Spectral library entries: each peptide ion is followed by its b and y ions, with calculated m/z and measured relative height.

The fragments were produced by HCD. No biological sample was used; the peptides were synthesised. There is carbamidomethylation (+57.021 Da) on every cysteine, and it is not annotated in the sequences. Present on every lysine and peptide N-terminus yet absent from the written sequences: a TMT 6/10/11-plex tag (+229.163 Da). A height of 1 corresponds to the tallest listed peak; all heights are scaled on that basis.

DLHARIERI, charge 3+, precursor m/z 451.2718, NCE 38
mass=132.1019, height=0.07 y1
mass=288.2030, height=0.12 y2
mass=298.1737, height=0.44 b3²⁺
mass=333.6923, height=0.10 b4²⁺
mass=345.1971, height=1.00 b1
mass=379.2376, height=0.08 y6²⁺
mass=411.7428, height=0.13 b5²⁺
mass=417.2456, height=0.23 y3
mass=447.7670, height=0.81 y7²⁺
mass=458.2812, height=0.73 b2
mass=504.3091, height=0.30 y8²⁺
mass=530.3297, height=0.17 y4
mass=532.8062, height=0.36 b7²⁺
mass=595.3401, height=0.12 b3

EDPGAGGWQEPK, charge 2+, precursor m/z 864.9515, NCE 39
mass=359.2128, height=0.20 b1
mass=376.2757, height=0.08 y1
mass=473.3285, height=0.82 y2
mass=474.2397, height=1.00 b2
mass=571.2925, height=0.02 b3
mass=602.3711, height=0.08 y3
mass=628.3140, height=0.07 b4
mass=699.3511, height=0.07 b5
mass=730.4297, height=0.06 y4
mass=756.3726, height=0.05 b6
mass=813.3940, height=0.08 b7
mass=916.5090, height=0.03 y5
mass=973.5305, height=0.02 y6
mass=999.4733, height=0.04 b8
mass=1030.5519, height=0.04 y7
mass=1101.5890, height=0.02 y8
mass=1127.5319, height=0.04 b9
mass=1158.6105, height=0.01 y9
mass=1255.6632, height=0.11 y10

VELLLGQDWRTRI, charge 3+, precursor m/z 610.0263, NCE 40
mass=132.1019, height=0.05 y1
mass=288.2030, height=0.03 y2
mass=329.2386, height=0.15 b1
mass=366.2192, height=0.89 y5²⁺
mass=389.2507, height=0.11 y3
mass=458.2812, height=0.60 b2
mass=516.2727, height=0.03 y8²⁺
mass=571.3653, height=1.00 b3
mass=629.3568, height=0.09 y10²⁺
mass=684.4493, height=0.74 b4
mass=685.8988, height=0.06 y11²⁺
mass=720.4141, height=0.05 b10²⁺
mass=731.4311, height=0.09 y5
mass=750.4201, height=0.05 y12²⁺
mass=797.5334, height=0.17 b5
mass=854.5549, height=0.09 b6
mass=982.6135, height=0.03 b7
mass=1031.5381, height=0.03 y8
mass=1097.6404, height=0.12 b8

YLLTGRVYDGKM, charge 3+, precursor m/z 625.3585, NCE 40
mass=150.0583, height=0.03 y1
mass=393.2336, height=0.52 b1
mass=467.2896, height=0.27 b6²⁺
mass=506.3176, height=0.54 b2
mass=507.3162, height=0.21 y2
mass=564.3377, height=1.00 y3
mass=598.3555, height=0.05 b8²⁺
mass=619.4017, height=0.47 b3
mass=655.8690, height=0.71 b9²⁺
mass=679.3646, height=0.30 y4
mass=684.3797, height=0.04 b10²⁺
mass=684.8790, height=0.09 y10²⁺
mass=720.4493, height=0.12 b4
mass=741.4210, height=0.17 y11²⁺
mass=777.4708, height=0.10 b5
mass=842.4280, height=0.27 y5
mass=941.4964, height=0.13 y6
mass=1154.6189, height=0.10 y8

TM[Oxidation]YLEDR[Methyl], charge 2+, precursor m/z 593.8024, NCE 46
mass=189.1346, height=1.00 y1
mass=304.1616, height=0.39 y2
mass=331.2179, height=0.20 b1
mass=433.2041, height=0.03 y3
mass=478.2533, height=0.05 b2
mass=546.2882, height=0.03 y4
mass=641.3166, height=0.02 b3
mass=709.3515, height=0.05 y5

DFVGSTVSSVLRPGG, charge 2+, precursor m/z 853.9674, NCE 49
mass=230.1135, height=0.27 y3
mass=345.1971, height=1.00 b1
mass=386.2146, height=0.03 y4
mass=492.2656, height=0.34 b2
mass=591.3340, height=0.16 b3
mass=598.3671, height=0.02 y6
mass=648.3555, height=0.19 b4
mass=685.3992, height=0.02 y7
mass=735.3875, height=0.13 b5
mass=836.4351, height=0.07 b6
mass=871.4996, height=0.03 y9
mass=935.5035, height=0.03 b7
mass=1116.6007, height=0.02 y12